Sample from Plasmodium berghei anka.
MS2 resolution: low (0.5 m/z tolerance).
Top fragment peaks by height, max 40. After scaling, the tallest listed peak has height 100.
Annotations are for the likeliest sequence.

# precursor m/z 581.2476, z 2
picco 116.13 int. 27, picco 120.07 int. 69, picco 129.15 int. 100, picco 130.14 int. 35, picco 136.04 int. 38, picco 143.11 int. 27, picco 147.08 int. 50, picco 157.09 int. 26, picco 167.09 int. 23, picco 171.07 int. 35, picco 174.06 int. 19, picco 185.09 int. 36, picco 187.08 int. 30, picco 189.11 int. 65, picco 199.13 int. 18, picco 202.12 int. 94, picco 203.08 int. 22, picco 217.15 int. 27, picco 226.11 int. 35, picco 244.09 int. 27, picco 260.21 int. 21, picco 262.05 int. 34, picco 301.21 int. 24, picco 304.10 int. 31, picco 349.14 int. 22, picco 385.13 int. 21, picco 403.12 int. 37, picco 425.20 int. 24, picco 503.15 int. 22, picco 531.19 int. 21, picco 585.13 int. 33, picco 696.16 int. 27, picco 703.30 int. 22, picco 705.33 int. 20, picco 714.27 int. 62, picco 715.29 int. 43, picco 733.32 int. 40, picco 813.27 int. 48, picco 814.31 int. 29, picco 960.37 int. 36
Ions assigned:
y1: 147.08
y2: 262.05
y3: 425.20
y4: 585.13
y5: 714.27
y6: 813.27
y7: 960.37
b2: 202.12
b3: 349.14
y1-H2O: 129.15
y2-H2O: 244.09
y5-H2O: 696.16
b2-NH3: 185.09
a2: 174.06
imm. F: 120.07
imm. Y: 136.04
y6 isotope: 814.31
Shortlist:
1. SNFVEC[Carbamidomethyl]YDK (confidence 99%)
PTMs: carbamidomethylation on C6
Molecular formula: C50H72N12O18S
Calculated monoisotopic mass: 1160.4808 Da
Matched intensity: 53%
Cleavages seen: 7 of 8
Measured neutral mass: 1160.481 Da